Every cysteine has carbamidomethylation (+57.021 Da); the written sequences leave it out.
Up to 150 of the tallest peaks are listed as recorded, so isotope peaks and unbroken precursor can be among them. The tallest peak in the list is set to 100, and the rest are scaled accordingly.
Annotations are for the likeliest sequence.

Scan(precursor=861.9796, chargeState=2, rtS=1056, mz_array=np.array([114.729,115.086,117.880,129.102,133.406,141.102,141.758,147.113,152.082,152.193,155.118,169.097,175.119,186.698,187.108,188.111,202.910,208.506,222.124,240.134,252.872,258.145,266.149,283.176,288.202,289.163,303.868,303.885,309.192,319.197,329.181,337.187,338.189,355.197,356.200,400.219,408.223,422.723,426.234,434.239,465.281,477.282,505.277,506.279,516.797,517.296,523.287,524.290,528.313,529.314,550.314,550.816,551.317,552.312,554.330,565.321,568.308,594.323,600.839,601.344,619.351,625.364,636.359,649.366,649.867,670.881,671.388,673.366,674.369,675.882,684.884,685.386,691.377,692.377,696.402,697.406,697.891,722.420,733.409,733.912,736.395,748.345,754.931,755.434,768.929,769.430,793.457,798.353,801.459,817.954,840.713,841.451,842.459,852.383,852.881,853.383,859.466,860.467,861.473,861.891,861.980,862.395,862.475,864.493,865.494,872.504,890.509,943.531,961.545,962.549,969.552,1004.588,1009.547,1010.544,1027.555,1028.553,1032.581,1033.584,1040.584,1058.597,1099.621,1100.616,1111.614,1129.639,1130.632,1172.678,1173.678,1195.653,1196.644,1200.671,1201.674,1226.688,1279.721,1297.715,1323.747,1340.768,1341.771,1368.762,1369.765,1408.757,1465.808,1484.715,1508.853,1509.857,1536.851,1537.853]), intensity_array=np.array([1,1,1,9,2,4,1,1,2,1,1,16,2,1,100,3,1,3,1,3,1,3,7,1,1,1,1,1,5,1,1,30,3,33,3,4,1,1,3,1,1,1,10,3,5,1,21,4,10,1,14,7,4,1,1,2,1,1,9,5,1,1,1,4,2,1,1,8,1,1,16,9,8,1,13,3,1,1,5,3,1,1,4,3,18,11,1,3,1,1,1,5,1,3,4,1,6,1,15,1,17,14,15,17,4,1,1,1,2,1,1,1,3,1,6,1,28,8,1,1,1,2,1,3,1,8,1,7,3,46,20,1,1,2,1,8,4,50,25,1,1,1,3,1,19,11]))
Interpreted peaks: y(2) (187.108), b(15) (1368.762), b(13) (1200.671), y(4) (355.197), y(4)-H2O (337.187), b(11) (1032.581), b(15) iso1 (1369.765), y(6) (523.287), b(13) iso1 (1201.674), b(17) (1536.851), b(17)^2 (768.929), b(9) (864.493), prec^2 (861.980), b(15)^2 (684.884), y(2)-H2O (169.097), prec^2 iso1 (862.475), b(7) (696.402), b(17) iso1 (1537.853), b(17)^2 iso1 (769.430), int(PAPAPA) (505.277), b(5) (528.313), b(13)^2 (600.839), b(15)^2 iso1 (685.386), y(8) (691.377), b(11) iso1 (1033.584), a(15) (1340.768), a(13) (1172.678), y(14) (1195.653), int(PAP) (266.149), y(12) (1027.555), y(10) (859.466), b(11)^2 (516.797), b(16)^2 (733.409), b(13)^2 iso1 (601.344), a(15) iso1 (1341.771), b(4) (400.219), b(9) iso1 (865.494), y(6) iso1 (524.290), b(14)^2 (649.366), a(17) (1508.853), b(7) iso1 (697.406), b(2)-H2O (240.134), y(4)-H2O iso1 (338.189), b(2) (258.145), y(2) iso1 (188.111), b(12) (1129.639), y(5) (426.234), b(16)^2 iso1 (733.912), y(4) iso1 (356.200), int(PAPAPA) iso1 (506.279), b(12)^2 (565.321), b(14) (1297.715), b(14)^2 iso1 (649.867), b(10) (961.545), a(17) iso1 (1509.857), b(8) (793.457), y(7) (594.323), a(11) (1004.588), b(11)^2 iso1 (517.296), y(8) iso1 (692.377), b(15)-H2O^2 (675.882), b(3) (329.181), a(13) iso1 (1173.678), b(6) (625.364), b(10)-H2O (943.531), y(10) iso1 (860.467), b(10) iso1 (962.549), b(5) iso1 (529.314), y(12) iso1 (1028.553), b(14)-H2O (1279.721), b(16) (1465.808), b(12)-H2O (1111.614), y(15) (1323.747), y(16)^2 (697.891), int(PAPAP) (434.239)
Match: KEAAKPAPAPAPAPAPAPA
Match probability: 99%
Error: -1.0 ppm; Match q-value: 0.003; Protein's organism: Homo sapiens; Specificity: one end was not made by the enzyme; Stretches of unproven order: K1-E2, P18-A19

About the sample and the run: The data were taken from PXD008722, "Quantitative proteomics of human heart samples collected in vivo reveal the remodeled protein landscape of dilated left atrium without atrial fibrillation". The specimen is from Homo sapiens. Conditions of this sample: material: right atrium biopsy; clinical group: mitral valve regurgitation; fraction: 7. Enzyme used for proteolysis: trypsin. Precursors were fragmented using HCD; instrument: Q Exactive.